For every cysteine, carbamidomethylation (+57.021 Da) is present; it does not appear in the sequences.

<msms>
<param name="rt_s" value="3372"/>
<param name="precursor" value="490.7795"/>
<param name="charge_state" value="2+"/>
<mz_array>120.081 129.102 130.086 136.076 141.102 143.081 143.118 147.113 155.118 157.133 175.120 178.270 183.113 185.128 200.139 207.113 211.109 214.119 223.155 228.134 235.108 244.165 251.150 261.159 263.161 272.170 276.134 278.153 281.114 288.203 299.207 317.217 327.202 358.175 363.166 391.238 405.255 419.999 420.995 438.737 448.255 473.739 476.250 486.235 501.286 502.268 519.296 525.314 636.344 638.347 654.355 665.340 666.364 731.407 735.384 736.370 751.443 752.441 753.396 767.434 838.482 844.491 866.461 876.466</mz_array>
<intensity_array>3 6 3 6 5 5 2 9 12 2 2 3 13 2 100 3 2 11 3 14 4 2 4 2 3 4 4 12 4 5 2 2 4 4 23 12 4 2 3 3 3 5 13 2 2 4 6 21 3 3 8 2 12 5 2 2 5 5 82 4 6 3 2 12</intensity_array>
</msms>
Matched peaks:
m/z 143.081: b1
m/z 175.120: y1
m/z 214.119: b2
m/z 263.161: y5++
m/z 272.170: y2
m/z 299.207: a3
m/z 327.202: b3
m/z 525.314: y5
m/z 636.344: y6-H2O
m/z 654.355: y6
m/z 767.434: y7
m/z 838.482: y8
Best hit: (+43.01)-VAIEPGVPR
Conf.: toss-up
Precursor neutral mass: 979.544 Da

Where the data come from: The sample derives from Mus musculus. Sample conditions: material: liver; time: adult; extract: 80S ribosome (monosome) proteins. The digestion used trypsin. MS2 spectra: HCD, acquired on Orbitrap Fusion Lumos.